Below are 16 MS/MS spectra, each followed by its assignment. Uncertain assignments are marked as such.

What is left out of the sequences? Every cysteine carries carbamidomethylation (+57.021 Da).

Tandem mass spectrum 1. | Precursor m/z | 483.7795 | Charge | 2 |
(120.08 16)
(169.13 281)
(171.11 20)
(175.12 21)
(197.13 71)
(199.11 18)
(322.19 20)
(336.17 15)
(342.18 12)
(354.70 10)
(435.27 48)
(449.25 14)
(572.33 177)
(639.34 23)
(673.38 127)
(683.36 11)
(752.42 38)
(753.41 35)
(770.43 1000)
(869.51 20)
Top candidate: PVPTHLFR
Confidence: near certain
Precursor error: -0.2 ppm
Bond coverage: 7 of 7
Assigned peaks: 120.08 = imm F | 169.13 = a2 | 171.11 = internal PT-CO | 175.12 = y1 | 197.13 = b2 | 199.11 = internal PT | 322.19 = y2 | 336.17 = internal PTH | 435.27 = y3 | 449.25 = internal PTHL | 572.33 = y4 | 673.38 = y5 | 752.42 = y6-H2O | 753.41 = y6-NH3 | 770.43 = y6 | 869.51 = y7

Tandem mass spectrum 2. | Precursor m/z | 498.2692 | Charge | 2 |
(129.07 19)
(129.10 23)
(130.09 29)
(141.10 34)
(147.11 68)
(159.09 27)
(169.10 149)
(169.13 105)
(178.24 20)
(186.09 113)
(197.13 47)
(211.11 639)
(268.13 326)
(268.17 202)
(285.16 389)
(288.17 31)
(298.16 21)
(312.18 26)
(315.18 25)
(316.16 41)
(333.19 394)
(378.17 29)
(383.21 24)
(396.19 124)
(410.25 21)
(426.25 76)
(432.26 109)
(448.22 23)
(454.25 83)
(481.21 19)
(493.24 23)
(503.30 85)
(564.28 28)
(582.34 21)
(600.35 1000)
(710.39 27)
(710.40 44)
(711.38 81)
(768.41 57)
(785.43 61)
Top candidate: LN(-17.03)GQPAVWK
Confidence: likely
Assigned peaks: 129.10 = y1-H2O | 130.09 = y1-NH3 | 141.10 = internal PA-CO | 147.11 = y1 | 159.09 = imm W | 169.10 = internal PA | 186.09 = internal GQ | 211.11 = b2 | 268.13 = b3 | 268.17 = internal PAV | 315.18 = y2-H2O | 316.16 = y2-NH3 | 333.19 = y2 | 378.17 = b4-H2O | 396.19 = b4 | 432.26 = y3 | 454.25 = internal PAVW | 493.24 = b5 | 503.30 = y4 | 564.28 = b6 | 600.35 = y5 | 711.38 = y6-NH3 | 768.41 = y7-NH3 | 785.43 = y7

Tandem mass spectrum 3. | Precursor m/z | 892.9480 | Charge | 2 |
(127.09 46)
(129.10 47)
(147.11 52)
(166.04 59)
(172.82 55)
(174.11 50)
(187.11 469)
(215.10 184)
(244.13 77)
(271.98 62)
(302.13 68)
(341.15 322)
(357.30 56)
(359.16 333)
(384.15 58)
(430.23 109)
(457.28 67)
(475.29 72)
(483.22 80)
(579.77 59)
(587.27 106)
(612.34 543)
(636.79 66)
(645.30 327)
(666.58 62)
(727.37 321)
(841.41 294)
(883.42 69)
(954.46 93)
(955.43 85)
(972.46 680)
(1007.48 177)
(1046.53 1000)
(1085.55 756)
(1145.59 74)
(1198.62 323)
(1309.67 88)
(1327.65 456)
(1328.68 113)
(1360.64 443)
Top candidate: DVSGVELLMNN(+0.98)HQSLK
Confidence: near certain
Precursor error: +2.2 ppm
Bond coverage: 12 of 15
Assigned peaks: 129.10 = y1-H2O | 147.11 = y1 | 187.11 = a2 | 215.10 = b2 | 244.13 = internal VSG | 302.13 = b3 | 341.15 = b4-H2O | 359.16 = b4 | 457.28 = y4-H2O | 475.29 = y4 | 587.27 = b6 | 612.34 = y5 | 727.37 = y6 | 841.41 = y7 | 954.46 = y8-H2O | 955.43 = y8-NH3 | 972.46 = y8 | 1085.55 = y9 | 1198.62 = y10 | 1309.67 = y11-H2O | 1327.65 = y11

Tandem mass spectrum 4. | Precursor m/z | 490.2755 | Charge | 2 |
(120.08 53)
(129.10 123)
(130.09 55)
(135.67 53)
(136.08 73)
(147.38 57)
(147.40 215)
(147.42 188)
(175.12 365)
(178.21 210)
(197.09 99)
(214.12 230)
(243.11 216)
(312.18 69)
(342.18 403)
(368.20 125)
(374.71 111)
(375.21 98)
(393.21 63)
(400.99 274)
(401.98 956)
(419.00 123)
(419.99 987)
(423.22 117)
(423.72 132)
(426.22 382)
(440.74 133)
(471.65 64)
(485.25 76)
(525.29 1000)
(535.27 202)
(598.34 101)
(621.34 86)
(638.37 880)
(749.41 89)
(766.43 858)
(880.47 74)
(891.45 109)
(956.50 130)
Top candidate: VNQIVNHR
Confidence: near certain
Precursor error: +0.5 ppm
Bond coverage: 7 of 7
Assigned peaks: 175.12 = y1 | 197.09 = b2-NH3 | 214.12 = b2 | 243.11 = internal NQ | 312.18 = y2 | 342.18 = b3 | 375.21 = y6-NH3(2+) | 426.22 = y3 | 440.74 = y7(2+) | 525.29 = y4 | 621.34 = y5-NH3 | 638.37 = y5 | 749.41 = y6-NH3 | 766.43 = y6 | 880.47 = y7

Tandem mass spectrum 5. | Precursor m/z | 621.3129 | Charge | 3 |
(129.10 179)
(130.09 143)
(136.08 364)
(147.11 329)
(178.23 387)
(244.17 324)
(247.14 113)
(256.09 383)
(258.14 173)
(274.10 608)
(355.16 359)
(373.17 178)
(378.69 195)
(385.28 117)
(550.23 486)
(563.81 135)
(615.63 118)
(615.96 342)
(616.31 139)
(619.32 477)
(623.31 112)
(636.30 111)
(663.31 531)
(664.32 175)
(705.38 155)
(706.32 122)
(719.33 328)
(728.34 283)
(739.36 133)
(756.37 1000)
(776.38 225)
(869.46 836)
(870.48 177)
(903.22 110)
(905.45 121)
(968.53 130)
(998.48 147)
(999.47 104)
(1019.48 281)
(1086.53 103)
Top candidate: RYDDLIENHNTTLEK isolated at M+1
Confidence: very likely
Bond coverage: 7 of 14
Organism: Trichoplusia ni
Assigned peaks: 129.10 = y1-H2O | 130.09 = y1-NH3 | 136.08 = imm Y | 147.11 = y1 | 258.14 = y2-H2O | 550.23 = b4 | 663.31 = b5 | 705.38 = y6 | 776.38 = b6 | 905.45 = b7 | 1019.48 = b8

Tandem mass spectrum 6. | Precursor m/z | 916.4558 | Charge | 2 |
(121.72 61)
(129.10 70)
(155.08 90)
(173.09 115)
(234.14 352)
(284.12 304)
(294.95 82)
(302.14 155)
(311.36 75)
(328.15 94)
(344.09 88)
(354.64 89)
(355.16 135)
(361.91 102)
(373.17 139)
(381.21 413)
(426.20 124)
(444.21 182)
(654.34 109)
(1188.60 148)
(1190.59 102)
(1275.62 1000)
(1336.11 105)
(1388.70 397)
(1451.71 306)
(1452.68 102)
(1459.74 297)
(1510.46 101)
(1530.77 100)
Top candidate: ATEAAISSLTQNLEFSK plus a sodium ion in place of a proton (+21.982 Da), site not determined
Confidence: very likely
Organism: Trichoplusia ni
Assigned peaks: 129.10 = y1-H2O | 155.08 = b2-H2O | 173.09 = b2 | 234.14 = y2 | 284.12 = b3-H2O | 302.14 = b3 | 355.16 = b4-H2O | 373.17 = b4 | 381.21 = y3 | 426.20 = b5-H2O | 444.21 = b5 | 1188.60 = y10 | 1275.62 = y11 | 1388.70 = y12 | 1451.71 = b14 | 1459.74 = y13 | 1530.77 = y14

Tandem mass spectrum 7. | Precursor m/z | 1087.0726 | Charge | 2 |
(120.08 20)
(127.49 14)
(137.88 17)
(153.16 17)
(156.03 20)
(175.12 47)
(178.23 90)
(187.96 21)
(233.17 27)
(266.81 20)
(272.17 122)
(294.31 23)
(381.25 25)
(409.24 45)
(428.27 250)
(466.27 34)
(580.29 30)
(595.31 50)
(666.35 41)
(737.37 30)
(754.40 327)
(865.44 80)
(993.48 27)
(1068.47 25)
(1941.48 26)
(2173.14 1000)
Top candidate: E(-18.01)ALLGEAQAGAVIVDPNDPRR
Confidence: long shot
Competing matches: EALLGE(-18.01)AQAGAVIVDPNDPRR (long shot); EALLGEAQAGAVIVD(-18.01)PNDPRR (long shot)
The site of the modification is ambiguous.
Assigned peaks (first sequence): 175.12 = y1 | 409.24 = b4 | 428.27 = y3 | 466.27 = b5 | 595.31 = b6 | 666.35 = b7 | 737.37 = y6-NH3 | 754.40 = y6 | 865.44 = b9 | 2173.14 = precursor

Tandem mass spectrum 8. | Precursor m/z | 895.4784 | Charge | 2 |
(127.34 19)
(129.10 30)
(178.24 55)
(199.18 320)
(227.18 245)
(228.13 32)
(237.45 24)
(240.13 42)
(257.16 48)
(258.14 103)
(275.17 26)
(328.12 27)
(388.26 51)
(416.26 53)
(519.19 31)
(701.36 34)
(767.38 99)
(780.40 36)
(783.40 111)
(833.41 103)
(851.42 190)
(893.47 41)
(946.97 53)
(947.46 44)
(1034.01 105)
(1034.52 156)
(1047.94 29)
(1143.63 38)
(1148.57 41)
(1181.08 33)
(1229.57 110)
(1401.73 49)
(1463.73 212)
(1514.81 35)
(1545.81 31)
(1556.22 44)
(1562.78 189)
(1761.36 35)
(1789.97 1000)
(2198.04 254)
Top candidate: IIVSDLDHLHEEIQK isolated at M+1
Confidence: near certain
Bond coverage: 8 of 14
Assigned peaks: 129.10 = y1-H2O | 199.18 = a2 | 227.18 = b2 | 257.16 = y2-H2O | 258.14 = y2-NH3 | 275.17 = y2 | 388.26 = y3 | 701.36 = b12(2+) | 783.40 = y6 | 893.47 = b8 | 1143.63 = b10 | 1148.57 = y9 | 1401.73 = b12 | 1463.73 = y12 | 1514.81 = b13 | 1562.78 = y13

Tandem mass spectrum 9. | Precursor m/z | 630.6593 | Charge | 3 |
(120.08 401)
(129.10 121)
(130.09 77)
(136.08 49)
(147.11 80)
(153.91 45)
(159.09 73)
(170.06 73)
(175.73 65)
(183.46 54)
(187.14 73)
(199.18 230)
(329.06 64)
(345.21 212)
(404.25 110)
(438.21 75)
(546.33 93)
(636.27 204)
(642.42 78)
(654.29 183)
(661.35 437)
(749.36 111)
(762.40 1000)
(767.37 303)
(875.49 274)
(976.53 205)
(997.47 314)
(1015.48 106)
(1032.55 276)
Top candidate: VSHNN(+0.98)TIFTLTDAAGTVK
Confidence: likely
Competing matches: VSHN(+0.98)NTIFTLTDAAGTVK (long shot)
The site of the modification is ambiguous.
Organism: Trichoplusia ni
Assigned peaks (first sequence): 120.08 = imm F | 129.10 = y1-H2O | 130.09 = y1-NH3 | 147.11 = y1 | 404.25 = y4 | 438.21 = b4 | 546.33 = y6 | 636.27 = b6-H2O | 654.29 = b6 | 661.35 = y7 | 749.36 = b7-H2O | 762.40 = y8 | 767.37 = b7 | 875.49 = y9 | 976.53 = y10 | 997.47 = b9-H2O | 1015.48 = b9

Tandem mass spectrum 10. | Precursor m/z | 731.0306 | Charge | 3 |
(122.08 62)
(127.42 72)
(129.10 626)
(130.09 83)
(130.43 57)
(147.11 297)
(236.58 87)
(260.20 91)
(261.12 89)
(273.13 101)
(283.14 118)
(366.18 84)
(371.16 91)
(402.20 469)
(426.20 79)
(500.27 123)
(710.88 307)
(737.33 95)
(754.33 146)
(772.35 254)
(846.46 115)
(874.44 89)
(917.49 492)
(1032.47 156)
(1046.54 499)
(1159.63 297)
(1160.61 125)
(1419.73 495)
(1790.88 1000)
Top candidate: N(+0.98)GKTPDGTPYLEAAEKEEIK
Confidence: very likely
Precursor error: +0.3 ppm
Bond coverage: 8 of 19
Organism: Trichoplusia ni
Assigned peaks: 129.10 = y1-H2O | 130.09 = y1-NH3 | 147.11 = y1 | 260.20 = y2 | 261.12 = internal PY | 283.14 = b3-H2O | 371.16 = internal TPDG | 402.20 = b4 | 426.20 = b9-H2O(2+) | 754.33 = b8-H2O | 772.35 = b8 | 846.46 = y7 | 917.49 = y8 | 1032.47 = b10 | 1046.54 = y9 | 1159.63 = y10 | 1419.73 = y12

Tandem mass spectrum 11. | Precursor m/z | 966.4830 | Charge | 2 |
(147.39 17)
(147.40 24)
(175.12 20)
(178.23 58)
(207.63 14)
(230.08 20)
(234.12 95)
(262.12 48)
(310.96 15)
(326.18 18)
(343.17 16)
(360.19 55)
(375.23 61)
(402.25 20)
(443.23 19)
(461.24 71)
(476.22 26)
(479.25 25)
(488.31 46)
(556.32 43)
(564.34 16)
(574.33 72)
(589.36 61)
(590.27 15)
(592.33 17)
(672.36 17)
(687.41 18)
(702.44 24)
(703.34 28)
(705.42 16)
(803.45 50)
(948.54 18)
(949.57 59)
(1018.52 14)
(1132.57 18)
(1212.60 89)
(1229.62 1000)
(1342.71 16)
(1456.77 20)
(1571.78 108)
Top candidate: NFVN(+0.98)NLPNSQSSNINLR
Confidence: near certain
Precursor error: +0.9 ppm
Bond coverage: 10 of 16
Organism: Trichoplusia ni
Assigned peaks: 175.12 = y1 | 230.08 = internal N(+0.98)N | 234.12 = a2 | 262.12 = b2 | 402.25 = y3 | 476.22 = b4 | 590.27 = b5 | 703.34 = b6 | 803.45 = y7 | 1018.52 = y9 | 1132.57 = y10 | 1212.60 = y11-NH3 | 1229.62 = y11 | 1342.71 = y12 | 1456.77 = y13 | 1571.78 = y14

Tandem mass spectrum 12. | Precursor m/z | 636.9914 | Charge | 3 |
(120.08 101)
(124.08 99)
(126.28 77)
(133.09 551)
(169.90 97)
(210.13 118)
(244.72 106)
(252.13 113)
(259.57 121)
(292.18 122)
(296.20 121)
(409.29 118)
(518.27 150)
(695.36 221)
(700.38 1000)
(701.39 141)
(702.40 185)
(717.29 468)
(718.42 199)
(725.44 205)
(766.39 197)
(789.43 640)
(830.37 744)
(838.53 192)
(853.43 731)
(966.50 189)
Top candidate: DM(+15.99)ANPTALLLSAIM(+31.99)MLR
Confidence: long shot
Competing matches: DM(+15.99)ANPTALLLSAIMM(+31.99)LR (long shot)
The site of the modification is ambiguous.
Assigned peaks (first sequence): 210.13 = y3(2+) | 695.36 = y5 | 717.29 = b7 | 766.39 = y6 | 830.37 = b8 | 853.43 = y7 | 966.50 = y8

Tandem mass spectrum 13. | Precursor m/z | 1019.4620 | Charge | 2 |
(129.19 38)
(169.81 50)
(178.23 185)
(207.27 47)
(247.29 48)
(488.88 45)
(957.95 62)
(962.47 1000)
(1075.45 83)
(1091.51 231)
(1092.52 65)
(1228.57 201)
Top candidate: DFMTSNIHEPGSTSPFNR isolated at M+1
Confidence: toss-up
Assigned peaks: 962.47 = y9 | 1075.45 = b9 | 1091.51 = y10 | 1228.57 = y11

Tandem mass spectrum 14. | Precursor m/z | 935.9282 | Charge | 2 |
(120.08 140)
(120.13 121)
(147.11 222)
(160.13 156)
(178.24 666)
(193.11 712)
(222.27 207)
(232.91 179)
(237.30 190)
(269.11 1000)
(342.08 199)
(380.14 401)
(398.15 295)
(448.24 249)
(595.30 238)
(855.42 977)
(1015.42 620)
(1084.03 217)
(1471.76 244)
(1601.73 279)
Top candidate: HMELNFENPYFDSVK isolated at M+1
Confidence: very likely
Bond coverage: 6 of 14
Organism: Trichoplusia ni
Assigned peaks: 120.08 = imm F | 147.11 = y1 | 269.11 = b2 | 380.14 = b3-H2O | 398.15 = b3 | 448.24 = y4 | 595.30 = y5 | 855.42 = y7 | 1015.42 = b8 | 1601.73 = y13

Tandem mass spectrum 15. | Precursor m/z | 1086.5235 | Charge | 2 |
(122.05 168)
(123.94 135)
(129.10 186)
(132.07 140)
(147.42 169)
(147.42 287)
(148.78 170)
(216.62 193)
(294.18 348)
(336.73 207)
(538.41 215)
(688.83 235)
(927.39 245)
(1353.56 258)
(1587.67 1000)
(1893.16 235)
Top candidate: KTQLLSFADEEEEVEEFK isolated at M+1
Confidence: toss-up
Assigned peaks: 129.10 = y1-H2O | 294.18 = y2 | 1353.56 = y11 | 1587.67 = y13

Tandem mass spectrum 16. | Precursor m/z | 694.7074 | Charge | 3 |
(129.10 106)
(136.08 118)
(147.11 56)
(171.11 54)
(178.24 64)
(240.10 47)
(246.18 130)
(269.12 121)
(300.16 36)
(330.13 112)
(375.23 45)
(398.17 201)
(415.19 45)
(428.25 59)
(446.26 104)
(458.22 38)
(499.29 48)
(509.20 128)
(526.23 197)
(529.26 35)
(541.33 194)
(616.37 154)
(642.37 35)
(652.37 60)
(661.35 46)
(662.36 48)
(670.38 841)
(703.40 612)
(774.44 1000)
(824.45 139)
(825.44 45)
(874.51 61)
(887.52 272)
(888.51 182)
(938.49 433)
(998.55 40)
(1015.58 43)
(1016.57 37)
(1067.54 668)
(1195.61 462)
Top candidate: KGLELEPGNEQLASGLAEVK
Confidence: near certain
Precursor error: -0.0 ppm
Bond coverage: 14 of 19
Organism: Trichoplusia ni
Assigned peaks: 129.10 = y1-H2O | 147.11 = y1 | 171.11 = internal GL | 246.18 = y2 | 269.12 = internal PGN | 300.16 = internal GLE | 375.23 = y3 | 398.17 = internal EPGN | 428.25 = b4 | 446.26 = y4 | 499.29 = y10-H2O(2+) | 526.23 = internal PGNEQ | 541.33 = b5 | 616.37 = y6 | 652.37 = b6-H2O | 670.38 = b6 | 703.40 = y7 | 774.44 = y8 | 824.45 = b8 | 887.52 = y9 | 938.49 = b9 | 998.55 = y10-NH3 | 1015.58 = y10 | 1067.54 = b10 | 1195.61 = b11

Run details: The study covers Spodoptera frugiperda and Trichoplusia ni. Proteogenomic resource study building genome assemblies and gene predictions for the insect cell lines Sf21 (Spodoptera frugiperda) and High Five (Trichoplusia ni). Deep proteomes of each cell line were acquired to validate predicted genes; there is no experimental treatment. Proteolysis: trypsin. Fragment m/z values are singly charged equivalents where a charge could be assigned, and as recorded otherwise.